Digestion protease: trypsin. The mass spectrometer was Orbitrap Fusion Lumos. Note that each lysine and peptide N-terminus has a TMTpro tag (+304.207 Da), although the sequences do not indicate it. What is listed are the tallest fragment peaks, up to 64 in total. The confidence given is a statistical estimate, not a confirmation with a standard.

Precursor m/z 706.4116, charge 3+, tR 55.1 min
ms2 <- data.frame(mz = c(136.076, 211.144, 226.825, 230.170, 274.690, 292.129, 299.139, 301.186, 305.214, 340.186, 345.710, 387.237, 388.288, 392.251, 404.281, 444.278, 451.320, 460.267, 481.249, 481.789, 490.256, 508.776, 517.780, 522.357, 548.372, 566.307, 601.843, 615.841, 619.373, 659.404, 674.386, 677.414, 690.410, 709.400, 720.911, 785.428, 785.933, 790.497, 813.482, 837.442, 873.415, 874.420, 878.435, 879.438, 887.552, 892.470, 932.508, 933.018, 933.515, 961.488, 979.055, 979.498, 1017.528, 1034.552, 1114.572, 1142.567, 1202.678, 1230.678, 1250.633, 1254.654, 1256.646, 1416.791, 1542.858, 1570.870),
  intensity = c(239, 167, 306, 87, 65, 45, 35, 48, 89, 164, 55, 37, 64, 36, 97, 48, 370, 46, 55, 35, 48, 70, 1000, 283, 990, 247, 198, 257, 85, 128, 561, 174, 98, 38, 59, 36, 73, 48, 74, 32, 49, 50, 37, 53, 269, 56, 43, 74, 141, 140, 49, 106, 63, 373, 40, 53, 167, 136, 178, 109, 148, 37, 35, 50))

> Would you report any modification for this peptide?
None to report.

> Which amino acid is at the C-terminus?
It is lysine (K).

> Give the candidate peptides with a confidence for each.
RVGNSTDPVPLEPK
Probability: 99%

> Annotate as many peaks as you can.
b7 2+ 517.780 | y2 548.372 | b7 1034.552 | y1 451.320 | y5 887.552 | b9 2+ 615.841 | b8 2+ 566.307 | y3 677.414 | a9 1202.678 | int(PL) 211.144 | int(PLE) 340.186 | b9 1230.678 | y3-H2O 659.404 | whole tag 305.214 | b7-H2O 2+ 508.776 | y2 2+ 274.690 | b7-NH3 1017.528 | b11 2+ 720.911 | y4 790.497 | y5 2+ 444.278 | b6 2+ 460.267 | b8-NH3 1114.572 | y4-NH3 2+ 387.237 | b12 2+ 785.428

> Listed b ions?
b6, b7, b8, b9, b11 and b12.

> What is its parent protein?
Adventurous gliding motility protein U (B9G79_14345, A0A1Z3NB59), residues 554 to 567.

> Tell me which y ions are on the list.
y1, y2, y3, y4 and y5.

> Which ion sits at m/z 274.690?
m/z 274.690 corresponds to y2 2+, i.e. the last 2 residues (PK), charge 2+.